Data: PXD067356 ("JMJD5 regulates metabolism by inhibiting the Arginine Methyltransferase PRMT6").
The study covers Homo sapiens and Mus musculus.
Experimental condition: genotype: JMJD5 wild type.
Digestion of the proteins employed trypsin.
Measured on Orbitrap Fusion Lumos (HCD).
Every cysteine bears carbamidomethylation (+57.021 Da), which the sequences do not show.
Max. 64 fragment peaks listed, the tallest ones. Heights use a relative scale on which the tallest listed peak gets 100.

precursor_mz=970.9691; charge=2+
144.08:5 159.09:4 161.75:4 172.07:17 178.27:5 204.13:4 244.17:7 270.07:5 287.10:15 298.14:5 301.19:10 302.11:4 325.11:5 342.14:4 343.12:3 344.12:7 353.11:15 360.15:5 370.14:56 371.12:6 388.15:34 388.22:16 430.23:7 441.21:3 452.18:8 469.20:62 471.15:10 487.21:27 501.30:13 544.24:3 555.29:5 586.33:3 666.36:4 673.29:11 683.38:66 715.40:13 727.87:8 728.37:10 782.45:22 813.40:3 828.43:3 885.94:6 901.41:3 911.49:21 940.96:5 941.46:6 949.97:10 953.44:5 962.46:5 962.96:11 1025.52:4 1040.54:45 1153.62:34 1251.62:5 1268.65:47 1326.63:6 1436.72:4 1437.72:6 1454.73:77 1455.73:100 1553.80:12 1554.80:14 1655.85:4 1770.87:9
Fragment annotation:
- 204.13: y2
- 430.23: y4
- 586.33: y5
- 683.38: y6
- 782.45: y7
- 911.49: y8
- 1040.54: y9
- 1153.62: y10
- 1268.65: y11
- 1454.73: y12
- 727.87: y12^2
- 1553.80: y13
- 172.07: b1
- 287.10: b2
- 388.15: b3
- 487.21: b4
- 673.29: b5
- 901.41: b7
- 666.36: y6-NH3
- 1251.62: y11-NH3
- 1436.72: y12-H2O
- 270.07: b2-NH3
- 370.14: b3-H2O
- 371.12: b3-NH3
- 469.20: b4-H2O
- 144.08: a1
- 360.15: a3
- 962.46: precursor-NH3^2
- 302.11: int(WD)
- 544.24: int(WDIE)
- 159.09: W immonium
- 728.37: y12^2 13C
- 962.96: precursor-NH3^2 13C
- 1437.72: y12-H2O 13C
- 1455.73: y12 13C
- 1554.80: y13 13C
Best hit: [+43.0058]-QDTVWDIEEVPRPEGK (confidence 90%)
Modified residues: carbamylation on the N-terminus; Precursor error: -2.0 ppm; Explained intensity: 80%; Bond coverage: 13 of 15; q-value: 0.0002; Observed mass: 1939.924 Da